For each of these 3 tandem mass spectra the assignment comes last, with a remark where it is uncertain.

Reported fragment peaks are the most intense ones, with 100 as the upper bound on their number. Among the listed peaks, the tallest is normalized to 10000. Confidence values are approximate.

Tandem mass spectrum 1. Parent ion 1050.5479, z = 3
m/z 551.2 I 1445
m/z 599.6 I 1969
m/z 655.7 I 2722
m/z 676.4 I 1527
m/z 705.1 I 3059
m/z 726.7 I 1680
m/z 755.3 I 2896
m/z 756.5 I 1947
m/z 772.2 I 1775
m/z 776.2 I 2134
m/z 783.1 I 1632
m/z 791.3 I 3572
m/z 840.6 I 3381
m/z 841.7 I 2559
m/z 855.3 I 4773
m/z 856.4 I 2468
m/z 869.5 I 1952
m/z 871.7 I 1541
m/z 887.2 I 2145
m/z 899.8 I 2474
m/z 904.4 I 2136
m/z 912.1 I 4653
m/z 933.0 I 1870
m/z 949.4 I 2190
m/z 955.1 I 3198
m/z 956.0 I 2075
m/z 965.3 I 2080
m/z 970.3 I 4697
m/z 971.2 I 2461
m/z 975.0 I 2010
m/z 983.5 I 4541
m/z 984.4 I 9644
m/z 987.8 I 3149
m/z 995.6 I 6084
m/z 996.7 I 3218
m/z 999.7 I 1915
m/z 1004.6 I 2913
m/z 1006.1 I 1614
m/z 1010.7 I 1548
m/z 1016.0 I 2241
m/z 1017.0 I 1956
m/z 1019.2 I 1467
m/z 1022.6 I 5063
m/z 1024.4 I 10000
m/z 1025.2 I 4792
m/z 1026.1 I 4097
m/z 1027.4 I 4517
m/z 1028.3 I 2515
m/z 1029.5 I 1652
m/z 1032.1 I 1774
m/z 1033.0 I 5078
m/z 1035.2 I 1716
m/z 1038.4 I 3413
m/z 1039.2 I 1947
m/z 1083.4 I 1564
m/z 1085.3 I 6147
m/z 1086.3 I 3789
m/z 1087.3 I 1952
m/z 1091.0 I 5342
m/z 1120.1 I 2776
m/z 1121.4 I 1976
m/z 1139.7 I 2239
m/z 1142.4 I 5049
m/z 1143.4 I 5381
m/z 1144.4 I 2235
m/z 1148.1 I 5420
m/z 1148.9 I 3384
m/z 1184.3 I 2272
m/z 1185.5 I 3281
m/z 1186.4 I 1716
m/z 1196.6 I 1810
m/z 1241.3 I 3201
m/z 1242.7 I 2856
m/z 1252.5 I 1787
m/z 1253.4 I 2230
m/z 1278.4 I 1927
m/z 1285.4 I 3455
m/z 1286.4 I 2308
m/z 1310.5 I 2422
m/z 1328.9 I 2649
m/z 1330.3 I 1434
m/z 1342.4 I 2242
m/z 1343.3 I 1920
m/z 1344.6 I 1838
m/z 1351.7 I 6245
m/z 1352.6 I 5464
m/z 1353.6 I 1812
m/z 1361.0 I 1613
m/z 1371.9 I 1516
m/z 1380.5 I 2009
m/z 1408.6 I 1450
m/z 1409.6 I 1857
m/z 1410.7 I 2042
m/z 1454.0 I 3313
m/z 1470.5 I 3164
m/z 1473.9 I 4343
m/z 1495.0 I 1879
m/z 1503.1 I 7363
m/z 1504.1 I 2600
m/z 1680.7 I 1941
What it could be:
- NIILEEGKEILVGD[+57.0215]VGQTVDDPYTTFVK (prob. 0.60)
- NIILEEGKEILVGDVGQTVDD[+57.0215]PYTTFVK (prob. 0.15)
- NIILEEGKEILVGDVGQTVD[+57.0215]DPYTTFVK (prob. 0.10)
Neutral mass: 3148.622 Da
Fragment assignments under the best match: 676.4 b12++; 791.3 b14++; 840.6 b15++; 855.3 y7; 856.4 y7 iso1; 871.7 y15++; 899.8 y16++; 933.0 b17++; 949.4 y17++; 970.3 y8; 971.2 y8 iso1; 983.5 b18++; 1006.1 y18++; 1033.0 b19++; 1085.3 y9; 1086.3 y9 iso1; 1091.0 b20++; 1121.4 b10-H2O; 1148.1 b21++; 1184.3 y10; 1196.6 b22++; 1252.5 b11; 1285.4 y11; 1286.4 y11 iso1; 1351.7 b12; 1352.6 b12 iso1; 1408.6 b13; 1470.5 y13

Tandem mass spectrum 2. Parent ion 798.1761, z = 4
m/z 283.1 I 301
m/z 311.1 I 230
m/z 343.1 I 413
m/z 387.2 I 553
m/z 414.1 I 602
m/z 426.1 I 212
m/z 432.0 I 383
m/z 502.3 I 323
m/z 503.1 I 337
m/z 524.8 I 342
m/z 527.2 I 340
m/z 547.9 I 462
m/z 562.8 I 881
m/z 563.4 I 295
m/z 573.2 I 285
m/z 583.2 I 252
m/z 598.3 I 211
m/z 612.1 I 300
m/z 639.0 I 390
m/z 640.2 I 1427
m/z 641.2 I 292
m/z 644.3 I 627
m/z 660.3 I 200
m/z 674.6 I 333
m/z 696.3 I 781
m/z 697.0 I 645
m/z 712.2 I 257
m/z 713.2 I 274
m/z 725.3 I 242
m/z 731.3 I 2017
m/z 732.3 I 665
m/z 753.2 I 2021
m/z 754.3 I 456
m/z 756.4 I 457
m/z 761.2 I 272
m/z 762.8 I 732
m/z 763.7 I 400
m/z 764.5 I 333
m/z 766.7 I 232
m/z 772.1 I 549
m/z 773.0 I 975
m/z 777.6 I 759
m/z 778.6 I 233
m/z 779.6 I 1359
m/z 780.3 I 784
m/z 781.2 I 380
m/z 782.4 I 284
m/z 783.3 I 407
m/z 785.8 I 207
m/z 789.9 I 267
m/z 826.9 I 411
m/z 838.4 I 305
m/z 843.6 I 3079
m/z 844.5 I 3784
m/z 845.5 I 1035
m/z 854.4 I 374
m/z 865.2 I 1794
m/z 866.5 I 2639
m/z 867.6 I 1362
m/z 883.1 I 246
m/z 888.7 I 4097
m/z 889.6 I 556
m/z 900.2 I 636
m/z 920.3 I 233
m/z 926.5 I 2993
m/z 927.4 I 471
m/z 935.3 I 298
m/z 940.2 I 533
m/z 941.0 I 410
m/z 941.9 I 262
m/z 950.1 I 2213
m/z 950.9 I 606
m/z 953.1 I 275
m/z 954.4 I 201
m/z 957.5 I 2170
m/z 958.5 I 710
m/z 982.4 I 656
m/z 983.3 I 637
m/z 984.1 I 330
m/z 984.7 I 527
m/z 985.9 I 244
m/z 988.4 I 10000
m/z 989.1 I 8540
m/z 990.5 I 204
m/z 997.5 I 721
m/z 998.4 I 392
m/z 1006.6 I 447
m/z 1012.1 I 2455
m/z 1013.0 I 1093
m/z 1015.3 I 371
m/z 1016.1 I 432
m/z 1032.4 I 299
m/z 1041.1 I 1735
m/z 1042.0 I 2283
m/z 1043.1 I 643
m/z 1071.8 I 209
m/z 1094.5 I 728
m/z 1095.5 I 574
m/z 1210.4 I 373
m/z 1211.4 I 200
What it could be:
- [+57.0215]-VADALANAAGHLDDLPGALSALSDLHAHKLR (prob. 0.75)
- VAD[+57.0215]ALANAAGHLDDLPGALSALSDLHAHKLR (prob. 0.10)
Neutral mass: 3188.675 Da
Fragment assignments under the best match: 343.1 b3; 414.1 b4; 562.8 y16+++; 598.3 b6; 731.3 y13++; 753.2 b15++; 779.6 y22+++; 843.6 y16++; 854.4 b9; 865.2 b18++ or y25+++; 888.7 y26+++; 926.5 y27+++; 950.1 y28+++; 957.5 y18++; 988.4 y29+++; 1012.1 y30+++

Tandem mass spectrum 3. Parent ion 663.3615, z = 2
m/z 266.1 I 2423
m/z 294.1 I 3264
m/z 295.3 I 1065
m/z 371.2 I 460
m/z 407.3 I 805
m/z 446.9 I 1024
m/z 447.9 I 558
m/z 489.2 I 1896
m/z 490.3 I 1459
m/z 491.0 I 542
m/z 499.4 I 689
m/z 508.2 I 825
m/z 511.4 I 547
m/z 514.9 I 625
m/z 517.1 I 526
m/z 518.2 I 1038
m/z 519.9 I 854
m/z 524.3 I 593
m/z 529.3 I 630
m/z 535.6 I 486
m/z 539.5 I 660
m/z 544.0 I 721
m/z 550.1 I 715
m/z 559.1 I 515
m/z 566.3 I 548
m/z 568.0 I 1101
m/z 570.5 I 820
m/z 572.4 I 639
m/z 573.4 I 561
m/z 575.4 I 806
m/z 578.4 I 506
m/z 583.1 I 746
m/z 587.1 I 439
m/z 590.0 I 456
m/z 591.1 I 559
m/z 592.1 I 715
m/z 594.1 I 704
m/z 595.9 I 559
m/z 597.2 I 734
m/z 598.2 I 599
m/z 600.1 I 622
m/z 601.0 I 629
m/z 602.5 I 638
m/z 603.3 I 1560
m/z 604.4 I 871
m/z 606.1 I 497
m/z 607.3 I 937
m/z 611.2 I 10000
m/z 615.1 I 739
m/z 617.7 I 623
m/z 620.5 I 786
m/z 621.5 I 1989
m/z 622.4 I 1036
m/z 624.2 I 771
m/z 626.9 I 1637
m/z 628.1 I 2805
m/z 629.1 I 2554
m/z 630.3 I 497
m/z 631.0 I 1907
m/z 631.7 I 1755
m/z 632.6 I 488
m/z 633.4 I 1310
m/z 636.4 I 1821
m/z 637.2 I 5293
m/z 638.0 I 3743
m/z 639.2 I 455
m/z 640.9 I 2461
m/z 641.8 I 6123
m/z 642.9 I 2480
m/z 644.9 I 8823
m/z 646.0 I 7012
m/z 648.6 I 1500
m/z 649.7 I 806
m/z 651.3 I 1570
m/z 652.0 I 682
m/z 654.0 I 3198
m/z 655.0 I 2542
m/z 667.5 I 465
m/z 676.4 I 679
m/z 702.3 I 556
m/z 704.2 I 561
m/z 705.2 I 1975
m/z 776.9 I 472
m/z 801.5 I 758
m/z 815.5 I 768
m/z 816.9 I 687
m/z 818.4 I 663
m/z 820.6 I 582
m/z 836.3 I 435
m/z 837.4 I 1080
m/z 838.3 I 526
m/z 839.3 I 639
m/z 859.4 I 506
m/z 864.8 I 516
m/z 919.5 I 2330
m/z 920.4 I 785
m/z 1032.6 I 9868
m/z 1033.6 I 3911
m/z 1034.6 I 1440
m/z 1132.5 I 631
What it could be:
- [+57.0215]-HVLTLTDQVSR (prob. 0.50)
- H[+57.0215]VLTLTDQVSR (prob. 0.35)
Neutral mass: 1324.708 Da
Fragment assignments under the best match: 266.1 a2; 294.1 b2; 407.3 b3; 489.2 y4; 508.2 b4; 603.3 b5-H2O; 654.0 prec-H2O++; 705.2 y6; 801.5 y7-NH3; 818.4 y7; 837.4 b7; 838.3 b7 iso1; 919.5 y8; 920.4 y8 iso1; 1032.6 y9; 1033.6 y9 iso1

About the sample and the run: Proteolytic enzyme: trypsin. Spectra were acquired by CID fragmentation. Low-resolution MS/MS; allow 0.5 m/z on fragment masses.